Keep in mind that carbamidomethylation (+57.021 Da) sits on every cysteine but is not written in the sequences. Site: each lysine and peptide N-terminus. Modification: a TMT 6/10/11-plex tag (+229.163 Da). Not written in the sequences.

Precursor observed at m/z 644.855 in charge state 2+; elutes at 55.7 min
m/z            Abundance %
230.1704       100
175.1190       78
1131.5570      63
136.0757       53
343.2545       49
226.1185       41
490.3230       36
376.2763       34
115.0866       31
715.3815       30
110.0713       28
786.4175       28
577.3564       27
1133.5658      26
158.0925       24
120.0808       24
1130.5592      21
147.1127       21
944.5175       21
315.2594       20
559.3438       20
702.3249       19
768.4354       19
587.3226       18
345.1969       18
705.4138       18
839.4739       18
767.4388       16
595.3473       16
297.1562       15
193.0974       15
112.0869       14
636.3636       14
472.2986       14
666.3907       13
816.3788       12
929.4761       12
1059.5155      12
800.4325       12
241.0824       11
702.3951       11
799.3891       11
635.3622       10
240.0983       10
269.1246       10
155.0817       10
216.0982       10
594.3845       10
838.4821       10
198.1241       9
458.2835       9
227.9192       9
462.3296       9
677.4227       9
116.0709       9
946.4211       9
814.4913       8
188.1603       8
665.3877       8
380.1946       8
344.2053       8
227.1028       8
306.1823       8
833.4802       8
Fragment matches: 112.0869 [R-NH3 immonium], 158.0925 [y1-NH3], 175.1190 [y1], 230.1704 [tag ion], 345.1969 [b1], 458.2835 [b2], 587.3226 [b3], 702.3951 [y6], 715.3815 [b4], 786.4175 [b5], 944.5175 [y8]
Match: DLEQAISQR
Conf.: near certain
PTMs: only the fixed ones
Chemical formula: C51[13C]4H94N15[15N]O19
Theoretical neutral mass: 1287.6986 Da
Protein: Transcription factor p65 (RELA, Q04206)
Species: Homo sapiens
Order not shown by the fragments: I6-Q8

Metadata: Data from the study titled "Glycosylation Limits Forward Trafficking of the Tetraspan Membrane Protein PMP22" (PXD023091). The sample originates from Homo sapiens. Conditions of this sample: strain: HEK293; material: cell lysate; treatment: anti-myc co-immunoprecipitation (PMP22 bait); extract: anti-myc immunoprecipitate; method: TMT 6-plex, MudPIT LC-MS/MS. Digestion was done with trypsin. Fragmentation used: HCD.